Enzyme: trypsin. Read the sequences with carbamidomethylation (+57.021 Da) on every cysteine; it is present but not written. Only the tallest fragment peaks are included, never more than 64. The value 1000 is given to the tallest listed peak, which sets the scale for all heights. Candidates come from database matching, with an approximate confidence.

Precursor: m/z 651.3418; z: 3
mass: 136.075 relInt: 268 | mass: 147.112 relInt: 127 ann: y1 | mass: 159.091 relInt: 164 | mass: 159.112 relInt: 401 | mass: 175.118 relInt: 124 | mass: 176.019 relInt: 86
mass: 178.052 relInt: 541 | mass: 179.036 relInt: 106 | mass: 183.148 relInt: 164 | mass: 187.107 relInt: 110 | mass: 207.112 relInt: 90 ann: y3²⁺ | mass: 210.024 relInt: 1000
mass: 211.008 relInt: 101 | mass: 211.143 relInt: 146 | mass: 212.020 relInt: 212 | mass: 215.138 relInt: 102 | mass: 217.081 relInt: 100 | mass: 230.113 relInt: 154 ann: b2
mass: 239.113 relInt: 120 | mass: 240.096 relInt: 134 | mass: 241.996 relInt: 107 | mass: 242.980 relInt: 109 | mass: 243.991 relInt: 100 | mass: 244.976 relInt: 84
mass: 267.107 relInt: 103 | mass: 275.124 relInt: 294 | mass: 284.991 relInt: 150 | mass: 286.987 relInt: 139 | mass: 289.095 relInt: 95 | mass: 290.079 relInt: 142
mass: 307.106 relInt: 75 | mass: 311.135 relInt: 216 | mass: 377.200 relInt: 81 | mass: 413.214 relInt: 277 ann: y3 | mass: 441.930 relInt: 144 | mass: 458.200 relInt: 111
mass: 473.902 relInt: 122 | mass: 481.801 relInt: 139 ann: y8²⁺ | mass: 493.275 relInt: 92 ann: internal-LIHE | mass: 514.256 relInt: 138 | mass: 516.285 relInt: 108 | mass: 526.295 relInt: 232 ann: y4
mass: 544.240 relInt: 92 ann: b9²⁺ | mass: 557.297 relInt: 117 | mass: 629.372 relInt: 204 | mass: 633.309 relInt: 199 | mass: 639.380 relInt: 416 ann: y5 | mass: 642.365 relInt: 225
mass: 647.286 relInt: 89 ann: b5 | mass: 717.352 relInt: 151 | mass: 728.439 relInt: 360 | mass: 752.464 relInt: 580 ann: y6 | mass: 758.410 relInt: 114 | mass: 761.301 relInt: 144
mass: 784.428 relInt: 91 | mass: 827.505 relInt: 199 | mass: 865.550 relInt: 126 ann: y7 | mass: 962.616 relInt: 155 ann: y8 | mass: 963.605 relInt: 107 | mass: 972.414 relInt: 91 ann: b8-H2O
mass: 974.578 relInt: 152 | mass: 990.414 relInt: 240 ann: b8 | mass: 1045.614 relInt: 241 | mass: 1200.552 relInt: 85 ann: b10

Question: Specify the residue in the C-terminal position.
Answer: K, that is, lysine.

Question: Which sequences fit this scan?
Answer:
#1 TQKCELDDPLILIHEK, almost certain

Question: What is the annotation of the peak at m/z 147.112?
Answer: The peak at m/z 147.112 is y1: the last residue (K), charge 1+.